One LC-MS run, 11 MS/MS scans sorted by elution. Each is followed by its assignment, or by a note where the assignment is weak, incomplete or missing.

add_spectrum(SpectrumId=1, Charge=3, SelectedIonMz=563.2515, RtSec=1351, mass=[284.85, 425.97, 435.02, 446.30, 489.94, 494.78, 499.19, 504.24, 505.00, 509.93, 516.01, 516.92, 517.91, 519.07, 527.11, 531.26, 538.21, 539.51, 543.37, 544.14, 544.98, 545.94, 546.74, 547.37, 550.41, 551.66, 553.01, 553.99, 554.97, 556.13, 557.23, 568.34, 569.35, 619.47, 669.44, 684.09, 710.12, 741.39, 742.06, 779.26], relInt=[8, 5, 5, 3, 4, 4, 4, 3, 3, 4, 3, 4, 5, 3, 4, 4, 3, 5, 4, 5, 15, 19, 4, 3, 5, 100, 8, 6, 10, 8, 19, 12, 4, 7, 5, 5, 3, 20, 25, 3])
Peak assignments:
y5	568.34
y6 +T	669.44
y10-H2O^2	554.97
y13-H2O^2	741.39
b5-H2O	544.14
b10-H2O^2	551.66
prec-H2O^3	557.23
y5 M+1	569.35
Top hit: STDEEEEAQTPQAPR [90%]
Mass error: -0.4 ppm
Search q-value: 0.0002
Taxon: Homo sapiens

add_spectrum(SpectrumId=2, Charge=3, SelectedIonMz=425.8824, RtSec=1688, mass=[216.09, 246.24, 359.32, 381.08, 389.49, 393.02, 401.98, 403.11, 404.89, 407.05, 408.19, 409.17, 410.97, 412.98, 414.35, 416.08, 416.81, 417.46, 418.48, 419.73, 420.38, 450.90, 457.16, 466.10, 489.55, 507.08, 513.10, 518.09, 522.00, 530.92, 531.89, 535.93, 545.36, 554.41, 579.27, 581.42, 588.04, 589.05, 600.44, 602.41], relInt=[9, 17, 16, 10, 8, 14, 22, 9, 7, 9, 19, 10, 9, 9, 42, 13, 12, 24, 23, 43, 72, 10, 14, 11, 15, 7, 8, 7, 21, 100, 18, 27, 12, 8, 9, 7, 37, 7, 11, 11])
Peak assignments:
y2 +AR	246.24
y3 +L	359.32
y4 +W	545.36
y6^2 +EK	401.98
y8^2 +EE	530.92
y9^2 +N	588.04
b2 +TN	216.09
Top hit: TNEEEKWLAR [99%]
Mass error: -0.1 ppm
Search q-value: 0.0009
Taxon: Homo sapiens

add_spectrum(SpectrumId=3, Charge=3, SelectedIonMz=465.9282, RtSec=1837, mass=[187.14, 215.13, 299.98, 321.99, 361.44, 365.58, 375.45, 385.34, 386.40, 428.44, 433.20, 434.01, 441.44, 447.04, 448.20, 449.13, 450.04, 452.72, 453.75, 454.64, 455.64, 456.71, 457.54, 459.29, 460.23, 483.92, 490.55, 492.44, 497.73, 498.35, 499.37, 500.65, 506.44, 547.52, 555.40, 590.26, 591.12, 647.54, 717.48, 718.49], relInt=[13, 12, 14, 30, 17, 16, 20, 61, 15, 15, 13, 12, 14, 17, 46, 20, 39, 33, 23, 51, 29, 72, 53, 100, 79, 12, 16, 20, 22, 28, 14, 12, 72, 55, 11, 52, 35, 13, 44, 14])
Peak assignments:
y3 +PLR	385.34
y4 +L	498.35
y7^2 +ENN	428.44
y11^3	447.04
b8^2	450.04
b9^2 +L	506.44
y3 M+1	386.40
Top hit: GREVVENNLPLR [90%]
Mass error: -0.2 ppm
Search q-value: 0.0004
Taxon: Homo sapiens

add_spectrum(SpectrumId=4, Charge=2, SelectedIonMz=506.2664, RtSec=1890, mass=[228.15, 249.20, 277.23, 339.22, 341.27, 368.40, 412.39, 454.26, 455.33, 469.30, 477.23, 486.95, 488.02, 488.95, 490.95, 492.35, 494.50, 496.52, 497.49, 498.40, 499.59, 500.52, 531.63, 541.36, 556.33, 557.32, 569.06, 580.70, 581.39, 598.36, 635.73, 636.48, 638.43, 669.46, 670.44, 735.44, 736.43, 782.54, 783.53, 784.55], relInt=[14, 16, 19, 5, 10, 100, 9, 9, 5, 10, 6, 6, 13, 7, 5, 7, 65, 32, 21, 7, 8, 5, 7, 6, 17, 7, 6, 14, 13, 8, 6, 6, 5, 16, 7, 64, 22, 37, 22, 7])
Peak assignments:
y4	494.50
y5 +S	581.39
y6 +G	638.43
y7 +P	735.44
y7^2	368.40
b2 +LY	277.23
y4-NH3	477.23
a2	249.20
y7 M+1	736.43
Top hit: LYPGSVYGR [75%]

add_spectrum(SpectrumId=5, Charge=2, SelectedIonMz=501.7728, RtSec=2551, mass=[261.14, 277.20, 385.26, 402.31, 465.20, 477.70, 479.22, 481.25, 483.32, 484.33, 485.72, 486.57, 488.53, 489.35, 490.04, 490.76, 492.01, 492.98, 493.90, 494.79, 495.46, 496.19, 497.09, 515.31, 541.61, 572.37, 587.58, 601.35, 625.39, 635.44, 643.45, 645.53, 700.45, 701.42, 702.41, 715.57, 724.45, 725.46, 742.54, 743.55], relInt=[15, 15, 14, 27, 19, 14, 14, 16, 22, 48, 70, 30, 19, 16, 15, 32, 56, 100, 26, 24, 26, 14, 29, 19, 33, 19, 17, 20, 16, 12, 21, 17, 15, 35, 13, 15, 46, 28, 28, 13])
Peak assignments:
y4	402.31
y5 +L	515.31
y6 +Q	643.45
y7 +V	742.54
b2 +ME	261.14
b5 +VQL	601.35
y4-NH3	385.26
prec-H2O^2	492.98
y7 M+1	743.55
Top hit: MEVQLGLGR [98%]
Mass error: -1.7 ppm
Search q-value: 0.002
Taxon: Homo sapiens

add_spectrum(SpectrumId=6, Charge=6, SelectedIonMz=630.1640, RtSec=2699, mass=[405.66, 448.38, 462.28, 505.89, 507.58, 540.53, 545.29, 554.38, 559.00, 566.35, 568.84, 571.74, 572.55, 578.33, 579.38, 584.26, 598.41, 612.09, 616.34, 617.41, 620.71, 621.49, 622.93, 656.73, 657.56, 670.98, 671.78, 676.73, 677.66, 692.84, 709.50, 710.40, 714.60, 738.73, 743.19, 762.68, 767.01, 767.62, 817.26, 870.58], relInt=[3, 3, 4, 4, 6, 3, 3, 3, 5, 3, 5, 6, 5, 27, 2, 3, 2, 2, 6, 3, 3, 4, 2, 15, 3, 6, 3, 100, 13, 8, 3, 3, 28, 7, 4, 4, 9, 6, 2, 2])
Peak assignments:
y19^3	676.73
b6	545.29
b7 +A	616.34
b7 M+1	617.41
Top hit: TPASSTAPPISSGPGALASVPASHPAHGLAPHESQLHLK [60%]

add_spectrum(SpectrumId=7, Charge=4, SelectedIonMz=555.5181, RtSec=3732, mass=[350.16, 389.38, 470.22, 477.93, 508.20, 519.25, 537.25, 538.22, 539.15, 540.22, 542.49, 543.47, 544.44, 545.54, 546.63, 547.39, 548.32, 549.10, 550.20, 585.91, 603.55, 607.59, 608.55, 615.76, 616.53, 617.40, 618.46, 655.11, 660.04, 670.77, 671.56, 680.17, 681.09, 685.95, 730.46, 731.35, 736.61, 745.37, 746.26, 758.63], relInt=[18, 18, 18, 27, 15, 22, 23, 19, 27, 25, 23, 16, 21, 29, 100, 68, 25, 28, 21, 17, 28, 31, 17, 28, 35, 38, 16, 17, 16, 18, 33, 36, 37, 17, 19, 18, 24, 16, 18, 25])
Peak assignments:
y3 +WHK	470.22
y4 +F	617.40
y5 +L	730.46
y12^2	746.26
b12^2	680.17
b13^2 +M	745.37
y4 M+1	618.46
Top hit: EKHGYNMEQALGMLFWHK [90%]
Mass error: -0.9 ppm
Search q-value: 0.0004
Taxon: Homo sapiens

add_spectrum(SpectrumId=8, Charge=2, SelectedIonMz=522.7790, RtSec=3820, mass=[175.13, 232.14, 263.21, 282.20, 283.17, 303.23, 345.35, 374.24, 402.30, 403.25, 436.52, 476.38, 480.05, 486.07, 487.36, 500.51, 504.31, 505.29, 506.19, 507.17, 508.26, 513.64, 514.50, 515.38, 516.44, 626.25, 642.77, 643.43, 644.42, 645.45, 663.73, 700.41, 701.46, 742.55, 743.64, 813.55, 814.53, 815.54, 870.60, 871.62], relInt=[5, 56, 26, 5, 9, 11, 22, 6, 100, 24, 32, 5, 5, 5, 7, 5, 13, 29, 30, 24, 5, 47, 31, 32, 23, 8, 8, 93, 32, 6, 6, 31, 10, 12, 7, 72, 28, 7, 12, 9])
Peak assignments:
y1 +R	175.13
y2 +G	232.14
y3 +L	345.35
y5 +LG	515.38
y7 +VQ	742.55
y8 +E	871.62
y8^2	436.52
b2 +[Acetyl]-ME	303.23
b6	700.41
b7 +L	813.55
b8 +G	870.60
b5-NH3	626.25
a3	374.24
b3 or y4	402.30
y6 or b5	643.43
prec-H2O^2	513.64
b6 M+1	701.46
y7 M+1	743.64
b7 M+1	814.53
Top hit: [Acetyl]-MEVQLGLGR [99%]
Mass error: +0.1 ppm
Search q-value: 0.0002
Taxon: Homo sapiens

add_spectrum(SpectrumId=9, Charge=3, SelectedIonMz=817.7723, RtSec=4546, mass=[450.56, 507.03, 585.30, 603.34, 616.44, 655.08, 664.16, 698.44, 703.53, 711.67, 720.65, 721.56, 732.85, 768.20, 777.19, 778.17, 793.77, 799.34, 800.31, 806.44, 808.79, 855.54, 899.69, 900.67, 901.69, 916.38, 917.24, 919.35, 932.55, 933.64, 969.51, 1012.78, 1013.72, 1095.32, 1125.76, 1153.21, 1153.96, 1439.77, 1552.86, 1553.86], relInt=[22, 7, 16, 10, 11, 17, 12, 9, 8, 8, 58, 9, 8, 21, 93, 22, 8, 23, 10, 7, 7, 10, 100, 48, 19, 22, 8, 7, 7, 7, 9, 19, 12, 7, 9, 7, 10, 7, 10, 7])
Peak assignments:
y6	616.44
y7 +S	703.53
y9 +PV	899.69
y9^2	450.56
y10 +I	1012.78
y10^2	507.03
y11 +I	1125.76
y16^2	799.34
y18^2 +SF	916.38
b7	855.54
b12^2	664.16
b13 +I	1439.77
b13^2	720.65
b14 +I	1552.86
b14^2	777.19
b5-H2O	603.34
b12-H2O^2	655.08
b13-H2O^2	711.67
b14-H2O^2	768.20
y9 M+1	900.67
y10 M+1	1013.72
b14 M+1	1553.86
Top hit: EQYSISFPESSAIIPVSGITVVK [90%]
Mass error: +0.3 ppm
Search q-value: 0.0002
Taxon: Homo sapiens

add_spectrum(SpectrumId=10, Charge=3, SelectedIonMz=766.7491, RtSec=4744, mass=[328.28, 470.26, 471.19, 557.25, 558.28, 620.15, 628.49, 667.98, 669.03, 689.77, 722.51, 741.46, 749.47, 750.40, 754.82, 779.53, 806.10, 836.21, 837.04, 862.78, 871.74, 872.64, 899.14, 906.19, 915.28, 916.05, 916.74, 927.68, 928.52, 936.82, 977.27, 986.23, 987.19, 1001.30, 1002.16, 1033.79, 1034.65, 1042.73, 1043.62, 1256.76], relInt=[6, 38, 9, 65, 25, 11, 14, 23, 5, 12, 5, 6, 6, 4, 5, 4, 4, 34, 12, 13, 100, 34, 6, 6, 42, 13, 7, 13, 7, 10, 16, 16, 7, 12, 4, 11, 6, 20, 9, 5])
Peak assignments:
y4	470.26
y5 +S	557.25
y6 +A	628.49
y18^2	936.82
y19^2 +V	986.23
b3 +TLI	328.28
b16^2	836.21
b17^2 +A	871.74
b18^2 +S	915.28
y15-H2O^2	806.10
y17-H2O^2	899.14
y18-H2O^2	927.68
y19-H2O^2	977.27
y20-H2O^2	1033.79
b17-H2O^2	862.78
b18-H2O^2	906.19
b13-H2O^2 or y11-H2O^2	620.15
y4 M+1	471.19
y5 M+1	558.28
Top hit: TLIVGGEASTLTIWDLASPTPR [90%]
Mass error: -0.5 ppm
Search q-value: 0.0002
Taxon: Homo sapiens

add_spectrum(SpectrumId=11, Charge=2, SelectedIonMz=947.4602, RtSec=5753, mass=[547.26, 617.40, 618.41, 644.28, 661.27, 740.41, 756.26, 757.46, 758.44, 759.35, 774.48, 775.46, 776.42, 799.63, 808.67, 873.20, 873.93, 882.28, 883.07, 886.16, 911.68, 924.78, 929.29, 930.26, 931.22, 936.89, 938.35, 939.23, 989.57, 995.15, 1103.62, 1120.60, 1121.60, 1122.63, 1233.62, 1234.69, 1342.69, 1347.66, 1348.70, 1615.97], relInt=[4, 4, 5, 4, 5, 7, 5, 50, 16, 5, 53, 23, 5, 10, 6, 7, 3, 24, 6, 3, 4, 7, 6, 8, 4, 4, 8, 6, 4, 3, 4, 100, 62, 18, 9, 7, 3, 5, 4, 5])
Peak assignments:
y9	1120.60
y10 +I	1233.62
y11 +N	1347.66
b5	547.26
b6 +N	661.27
b7 +I	774.48
b12	1342.69
y9-NH3	1103.62
b6-NH3	644.28
b7-H2O	756.26
b7-NH3	757.46
prec-H2O^2	938.35
b7-NH3 M+1	758.44
b7 M+1	775.46
y9 M+1	1121.60
y10 M+1	1234.69
y11 M+1	1348.70
Top hit: DGNFLNIPQQSQSWFL [90%]
Mass error: +0.1 ppm
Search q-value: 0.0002
Taxon: Homo sapiens

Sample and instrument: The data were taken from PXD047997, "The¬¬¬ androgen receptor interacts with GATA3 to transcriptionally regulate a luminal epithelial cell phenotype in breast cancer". This sample is of Homo sapiens origin. Conditions of this sample: material: breast cancer cell line chromatin; extract: chromatin immunoprecipitation (RIME). Digestion enzyme: trypsin. Data were collected with CID fragmentation on LTQ Orbitrap Velos. Expect fragment mass errors of up to 0.5 m/z.